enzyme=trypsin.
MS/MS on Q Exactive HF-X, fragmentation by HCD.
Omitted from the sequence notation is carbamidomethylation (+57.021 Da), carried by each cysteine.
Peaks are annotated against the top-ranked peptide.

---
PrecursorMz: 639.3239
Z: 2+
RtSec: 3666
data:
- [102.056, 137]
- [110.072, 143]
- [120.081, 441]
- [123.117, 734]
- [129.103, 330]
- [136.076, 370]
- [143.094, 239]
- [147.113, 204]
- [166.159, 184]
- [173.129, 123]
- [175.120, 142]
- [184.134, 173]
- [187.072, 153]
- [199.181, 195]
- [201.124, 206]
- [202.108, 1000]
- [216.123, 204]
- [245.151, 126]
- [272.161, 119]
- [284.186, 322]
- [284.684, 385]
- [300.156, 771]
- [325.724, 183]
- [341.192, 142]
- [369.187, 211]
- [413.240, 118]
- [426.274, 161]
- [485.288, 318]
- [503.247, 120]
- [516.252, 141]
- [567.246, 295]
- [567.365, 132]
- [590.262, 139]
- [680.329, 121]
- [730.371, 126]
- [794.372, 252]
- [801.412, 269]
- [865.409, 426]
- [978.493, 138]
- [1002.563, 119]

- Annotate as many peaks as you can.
  147.113 is y1, 567.246 is y5, 680.329 is y6, 794.372 is y7, 865.409 is y8, 978.493 is y9, 187.072 is b2, 300.156 is b3, 413.240 is b4, 129.103 is y1-H2O, 503.247 is y5-CH4SO, 730.371 is y7-CH4SO, 801.412 is y8-CH4SO, 272.161 is a3

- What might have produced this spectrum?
  ADLLANIAM(ox)DSK
Confidence: very high, 99%

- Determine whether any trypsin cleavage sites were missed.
  No, none.

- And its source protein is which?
  Ribonuclease H (Esi_0039_0081, D7FZY9), residues 166 to 177.

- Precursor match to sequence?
  The theoretical m/z is 639.3239, which gives an error of 0.0 ppm.

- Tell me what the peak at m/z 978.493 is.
  Ion: y9. m/z: 978.493. Corresponds to the last 9 residues (LANIAMDSK), charge 1+.